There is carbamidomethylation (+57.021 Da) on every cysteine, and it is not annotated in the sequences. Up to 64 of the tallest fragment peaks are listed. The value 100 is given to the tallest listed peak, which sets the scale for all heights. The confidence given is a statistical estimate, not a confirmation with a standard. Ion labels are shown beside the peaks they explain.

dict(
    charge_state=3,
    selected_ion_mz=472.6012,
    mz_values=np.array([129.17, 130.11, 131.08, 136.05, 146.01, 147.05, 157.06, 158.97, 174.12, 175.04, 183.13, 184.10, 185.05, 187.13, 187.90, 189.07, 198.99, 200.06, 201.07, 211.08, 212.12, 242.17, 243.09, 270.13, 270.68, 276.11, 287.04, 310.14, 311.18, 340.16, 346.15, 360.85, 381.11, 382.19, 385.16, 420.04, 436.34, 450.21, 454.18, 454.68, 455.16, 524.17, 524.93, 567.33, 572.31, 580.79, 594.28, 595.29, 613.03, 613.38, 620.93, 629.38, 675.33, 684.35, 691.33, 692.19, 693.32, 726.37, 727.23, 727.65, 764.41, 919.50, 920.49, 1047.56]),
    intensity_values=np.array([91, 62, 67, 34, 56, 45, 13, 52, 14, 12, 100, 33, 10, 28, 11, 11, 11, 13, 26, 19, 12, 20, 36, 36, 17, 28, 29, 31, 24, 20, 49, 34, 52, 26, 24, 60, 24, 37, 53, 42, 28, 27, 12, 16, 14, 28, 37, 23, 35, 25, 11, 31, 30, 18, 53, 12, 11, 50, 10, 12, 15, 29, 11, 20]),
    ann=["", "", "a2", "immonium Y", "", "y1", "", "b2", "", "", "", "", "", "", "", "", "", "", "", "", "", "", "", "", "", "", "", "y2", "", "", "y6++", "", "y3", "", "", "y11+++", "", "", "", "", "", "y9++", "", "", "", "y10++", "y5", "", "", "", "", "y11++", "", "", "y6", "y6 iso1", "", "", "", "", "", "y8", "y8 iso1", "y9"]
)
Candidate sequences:
- GTPLKDIPNVAYK - 99%
PTMs: none
Molecular formula: C65H106N16O19
Monoisotopic mass: 1414.7820 Da
Mass error: -0.2 ppm
Bond coverage: 9 of 12
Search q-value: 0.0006
Observed mass: 1414.782 Da

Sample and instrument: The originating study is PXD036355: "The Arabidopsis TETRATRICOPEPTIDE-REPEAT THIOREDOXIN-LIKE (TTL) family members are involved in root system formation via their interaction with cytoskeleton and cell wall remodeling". Organism(s): Arabidopsis thaliana. Sample details: material: seedlings (2-week-old); extract: anti-GFP immunoprecipitate. Peptides were generated by digestion with trypsin. Instrument | Orbitrap Fusion. Fragment masses are of low resolution, good to about 0.5 m/z.